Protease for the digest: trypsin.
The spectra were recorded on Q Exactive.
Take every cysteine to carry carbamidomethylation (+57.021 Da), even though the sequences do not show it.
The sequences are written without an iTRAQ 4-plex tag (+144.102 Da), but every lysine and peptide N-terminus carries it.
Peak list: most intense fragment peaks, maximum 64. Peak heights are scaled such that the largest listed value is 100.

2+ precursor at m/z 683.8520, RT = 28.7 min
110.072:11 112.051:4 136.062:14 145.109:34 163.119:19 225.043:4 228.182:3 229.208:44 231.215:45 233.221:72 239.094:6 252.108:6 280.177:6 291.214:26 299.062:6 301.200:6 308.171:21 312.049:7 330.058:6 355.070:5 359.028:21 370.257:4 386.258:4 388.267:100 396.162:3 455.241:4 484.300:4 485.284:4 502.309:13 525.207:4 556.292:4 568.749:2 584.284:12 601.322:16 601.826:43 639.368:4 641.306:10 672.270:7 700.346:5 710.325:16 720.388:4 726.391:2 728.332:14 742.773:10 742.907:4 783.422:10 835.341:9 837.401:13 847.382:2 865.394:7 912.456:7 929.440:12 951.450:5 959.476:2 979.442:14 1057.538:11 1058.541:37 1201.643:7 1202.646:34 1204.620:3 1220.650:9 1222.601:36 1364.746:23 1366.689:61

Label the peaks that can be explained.
291.21: y1+
388.27: y2+
502.31: y3+
639.37: y4+
726.39: y5+
783.42: y6+
912.46: y7+
308.17: b1+
455.24: b2+
584.28: b3+
641.31: b4+
728.33: b5+
865.39: b6+
979.44: b7+
370.26: y2-H2O+
484.30: y3-H2O+
485.28: y3-NH3+
710.33: b5-H2O+
847.38: b6-H2O+
280.18: a1+
556.29: a3+
700.35: a5+
837.40: a6+
1366.69: p+
396.16: GSHN internal
110.07: imm. H
145.11: whole tag

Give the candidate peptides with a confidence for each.
YFEGSHNPK
Certainty: near certain